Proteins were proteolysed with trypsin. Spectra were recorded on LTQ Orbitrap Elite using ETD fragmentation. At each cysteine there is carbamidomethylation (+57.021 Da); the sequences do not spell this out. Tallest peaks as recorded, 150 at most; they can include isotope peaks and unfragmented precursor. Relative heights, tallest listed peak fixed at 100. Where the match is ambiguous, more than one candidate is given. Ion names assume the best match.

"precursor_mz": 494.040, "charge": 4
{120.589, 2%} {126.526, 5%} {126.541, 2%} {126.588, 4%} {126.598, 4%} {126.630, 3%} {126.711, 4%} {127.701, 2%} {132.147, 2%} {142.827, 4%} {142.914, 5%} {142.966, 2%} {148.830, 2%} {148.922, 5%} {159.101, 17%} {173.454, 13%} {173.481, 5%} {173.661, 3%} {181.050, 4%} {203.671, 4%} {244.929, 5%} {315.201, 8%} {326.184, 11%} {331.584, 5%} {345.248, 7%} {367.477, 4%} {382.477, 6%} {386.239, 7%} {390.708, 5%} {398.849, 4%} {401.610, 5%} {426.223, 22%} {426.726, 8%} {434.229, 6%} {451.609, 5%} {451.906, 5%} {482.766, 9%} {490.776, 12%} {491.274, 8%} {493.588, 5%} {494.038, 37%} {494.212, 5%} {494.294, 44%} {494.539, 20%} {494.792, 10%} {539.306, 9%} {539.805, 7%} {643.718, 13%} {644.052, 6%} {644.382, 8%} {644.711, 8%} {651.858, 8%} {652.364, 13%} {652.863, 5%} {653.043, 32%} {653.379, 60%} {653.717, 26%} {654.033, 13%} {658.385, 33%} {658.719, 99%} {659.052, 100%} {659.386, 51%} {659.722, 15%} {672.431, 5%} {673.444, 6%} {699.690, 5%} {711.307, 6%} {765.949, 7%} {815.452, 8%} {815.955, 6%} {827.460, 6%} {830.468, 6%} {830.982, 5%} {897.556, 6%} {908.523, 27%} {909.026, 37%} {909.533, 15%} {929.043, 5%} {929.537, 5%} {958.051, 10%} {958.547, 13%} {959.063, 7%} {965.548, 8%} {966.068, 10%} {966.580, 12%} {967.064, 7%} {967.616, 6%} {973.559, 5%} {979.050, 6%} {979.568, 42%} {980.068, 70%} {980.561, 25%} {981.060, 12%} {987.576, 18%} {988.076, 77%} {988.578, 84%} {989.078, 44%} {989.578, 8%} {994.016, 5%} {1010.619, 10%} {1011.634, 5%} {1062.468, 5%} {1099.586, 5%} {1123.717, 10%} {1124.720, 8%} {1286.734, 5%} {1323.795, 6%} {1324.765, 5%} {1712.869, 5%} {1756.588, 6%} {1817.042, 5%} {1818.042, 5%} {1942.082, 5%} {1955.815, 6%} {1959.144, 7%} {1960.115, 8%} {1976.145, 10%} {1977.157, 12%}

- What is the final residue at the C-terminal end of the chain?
  R, that is, arginine.

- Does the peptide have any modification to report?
  None.

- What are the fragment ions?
  159.101 is z1, 315.201 is z2, 326.184 is z5^2, 345.248 is c3, 386.239 is z3, 390.708 is z6^2, 426.223 is z7^2, 426.726 is z7^2 isotope, 482.766 is z8^2, 494.038 is p^4, 494.294 is p^4 isotope, 539.306 is z9^2, 539.805 is z9^2 isotope, 652.364 is z5+1, 658.385 is p^3, 672.431 is c6, 815.452 is z14^2, 815.955 is z14^2 isotope, 830.468 is c15^2, 897.556 is c8, 908.523 is c16^2, 909.026 is c16^2 isotope, 909.533 is c16^2 2nd isotope, 1010.619 is c9, 1123.717 is c10, 1124.720 is c10 isotope, 1323.795 is c12

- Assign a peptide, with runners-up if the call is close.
  1. TLIDVLQPLIAEHQARR [99%]

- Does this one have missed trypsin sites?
  Missed cleavages: 1; C-terminal to R16.